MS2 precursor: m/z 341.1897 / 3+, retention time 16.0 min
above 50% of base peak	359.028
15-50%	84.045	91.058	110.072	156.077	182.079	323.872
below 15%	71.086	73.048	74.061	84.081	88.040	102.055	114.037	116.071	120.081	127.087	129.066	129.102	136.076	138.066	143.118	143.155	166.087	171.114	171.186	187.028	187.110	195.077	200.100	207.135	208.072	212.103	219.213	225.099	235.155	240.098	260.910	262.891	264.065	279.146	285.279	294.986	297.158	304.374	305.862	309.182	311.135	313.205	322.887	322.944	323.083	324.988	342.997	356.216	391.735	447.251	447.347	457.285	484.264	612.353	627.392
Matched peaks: T immonium = 74.06 | a1 = 84.05 | K-NH3 immonium = 84.08 | H immonium = 110.07 | y1-H2O = 138.07 | y1 = 156.08 | a2 = 212.10 | b2 = 240.10 | b3 = 311.14 | y6^2 = 356.22 | y7^2 = 391.74 | y8-NH3^2 = 447.25 | int. KRTA = 457.29 | y4 = 484.26 | y5 = 612.35
Proposed sequence: [Gln->pyro-Glu]-QQAVKRTAH (confidence 0.99)
Elemental formula: C43H72N16O13 | Calculated monoisotopic mass: 1020.5465 Da | Precursor error: +0.8 ppm | Matched intensity: 24% | Backbone bonds with an ion: 5 of 8 | Protein: Dolichyl-diphosphooligosaccharide--protein glycosyltransferase subunit 2 (RPN2, P04844) | Species: Homo sapiens | Residues the ladder does not order: Q1-Q2, R6-A8

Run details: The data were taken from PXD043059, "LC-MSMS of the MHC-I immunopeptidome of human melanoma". In terms of species, the sample is from Homo sapiens. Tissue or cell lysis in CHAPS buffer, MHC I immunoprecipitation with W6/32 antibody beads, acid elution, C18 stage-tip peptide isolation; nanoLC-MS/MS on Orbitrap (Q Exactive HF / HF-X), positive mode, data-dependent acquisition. Experimental condition: extract: MHC class I immunoprecipitated peptides. Undigested sample; no protease applied.